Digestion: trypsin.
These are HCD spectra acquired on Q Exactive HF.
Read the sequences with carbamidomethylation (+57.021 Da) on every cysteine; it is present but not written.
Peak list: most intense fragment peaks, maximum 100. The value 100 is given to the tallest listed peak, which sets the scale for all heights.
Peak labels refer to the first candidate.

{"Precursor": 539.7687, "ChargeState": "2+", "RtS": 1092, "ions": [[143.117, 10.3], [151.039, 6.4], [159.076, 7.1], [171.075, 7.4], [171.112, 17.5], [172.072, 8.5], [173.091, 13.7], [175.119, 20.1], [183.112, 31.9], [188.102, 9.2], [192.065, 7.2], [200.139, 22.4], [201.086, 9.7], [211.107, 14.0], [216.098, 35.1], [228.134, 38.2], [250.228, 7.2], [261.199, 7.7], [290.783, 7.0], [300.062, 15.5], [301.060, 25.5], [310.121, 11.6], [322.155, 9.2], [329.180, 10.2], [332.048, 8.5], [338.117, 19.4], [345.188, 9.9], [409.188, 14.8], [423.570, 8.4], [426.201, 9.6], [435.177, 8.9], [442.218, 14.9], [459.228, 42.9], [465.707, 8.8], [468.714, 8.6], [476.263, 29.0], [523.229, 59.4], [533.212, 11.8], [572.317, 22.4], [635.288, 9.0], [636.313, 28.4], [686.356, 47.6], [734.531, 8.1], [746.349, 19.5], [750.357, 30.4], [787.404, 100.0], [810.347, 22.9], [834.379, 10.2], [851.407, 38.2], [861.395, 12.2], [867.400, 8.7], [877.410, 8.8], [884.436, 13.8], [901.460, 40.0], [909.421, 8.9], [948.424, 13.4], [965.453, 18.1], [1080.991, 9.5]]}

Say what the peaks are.
175.119 y1
322.155 y2
409.188 y3
523.229 y4
636.313 y5
750.357 y6
851.407 y7
426.201 y7++
965.453 y8
228.134 b2
329.180 b3
345.188 y3-CH4SO
459.228 y4-CH4SO
572.317 y5-CH4SO
686.356 y6-CH4SO
787.404 y7-CH4SO
834.379 y7-NH3
948.424 y8-NH3
211.107 b2-NH3
200.139 a2

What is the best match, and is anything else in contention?
INTNINSM[Oxidation]R 99%

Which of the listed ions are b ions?
b2 and b3.

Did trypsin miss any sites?
No missed sites.